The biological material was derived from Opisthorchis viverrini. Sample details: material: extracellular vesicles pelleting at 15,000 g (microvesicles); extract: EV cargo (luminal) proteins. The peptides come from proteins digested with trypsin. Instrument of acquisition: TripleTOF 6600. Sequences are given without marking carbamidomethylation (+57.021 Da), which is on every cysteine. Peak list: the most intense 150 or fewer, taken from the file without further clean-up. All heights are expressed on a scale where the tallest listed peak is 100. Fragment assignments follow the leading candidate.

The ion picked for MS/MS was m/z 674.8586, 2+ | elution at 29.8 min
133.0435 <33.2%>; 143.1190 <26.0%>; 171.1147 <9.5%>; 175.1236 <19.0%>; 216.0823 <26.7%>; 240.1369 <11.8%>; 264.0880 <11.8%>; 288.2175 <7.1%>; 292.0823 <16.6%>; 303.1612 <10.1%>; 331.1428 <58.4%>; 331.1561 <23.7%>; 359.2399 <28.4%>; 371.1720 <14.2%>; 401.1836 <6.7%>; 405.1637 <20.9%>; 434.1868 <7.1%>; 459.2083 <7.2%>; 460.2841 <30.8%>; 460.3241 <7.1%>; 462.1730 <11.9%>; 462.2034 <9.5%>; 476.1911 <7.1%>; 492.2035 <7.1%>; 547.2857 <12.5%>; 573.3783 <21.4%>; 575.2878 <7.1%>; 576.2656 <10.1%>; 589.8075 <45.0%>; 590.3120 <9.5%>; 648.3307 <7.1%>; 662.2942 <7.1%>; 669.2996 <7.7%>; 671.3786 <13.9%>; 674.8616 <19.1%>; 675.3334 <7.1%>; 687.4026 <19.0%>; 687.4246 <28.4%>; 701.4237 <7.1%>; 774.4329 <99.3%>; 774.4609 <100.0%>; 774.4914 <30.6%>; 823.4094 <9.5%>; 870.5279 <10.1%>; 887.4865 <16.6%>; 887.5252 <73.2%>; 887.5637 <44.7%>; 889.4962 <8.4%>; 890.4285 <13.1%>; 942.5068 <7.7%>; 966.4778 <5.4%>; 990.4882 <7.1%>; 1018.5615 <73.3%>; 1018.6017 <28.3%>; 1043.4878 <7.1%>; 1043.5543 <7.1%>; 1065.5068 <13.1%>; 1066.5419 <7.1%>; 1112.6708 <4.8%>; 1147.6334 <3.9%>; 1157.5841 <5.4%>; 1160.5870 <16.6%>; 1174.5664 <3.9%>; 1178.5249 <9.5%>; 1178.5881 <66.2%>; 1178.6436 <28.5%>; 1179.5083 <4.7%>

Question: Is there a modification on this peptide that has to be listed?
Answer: No, none.

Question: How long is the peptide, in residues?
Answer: Residue count: 12.

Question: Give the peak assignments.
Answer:
774.4329,y7
1018.5615,y9
887.5252,y8
1178.5881,y10
331.1428,b3
589.8075,y10(2+)
133.0435,C(cam) immonium
460.2841,y4
359.2399,y3
687.4246,y6
143.1190,a2
573.3783,y5
405.1637,CML internal
1160.5870,y10-H2O
590.3120,y10(2+) iso1
171.1147,b2
662.2942,b6
990.4882,b9
1043.4878,b10-H2O
1157.5841,b11-NH3

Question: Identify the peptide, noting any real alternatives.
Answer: AVCMLSNLTAIR
Match probability: 0.99

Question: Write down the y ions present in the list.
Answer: y3, y4, y5, y6, y7, y8, y9 and y10.

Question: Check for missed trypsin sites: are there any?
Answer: No.

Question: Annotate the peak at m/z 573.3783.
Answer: mz=573.3783; ion=y5; description=the last 5 residues (LTAIR), charge 1+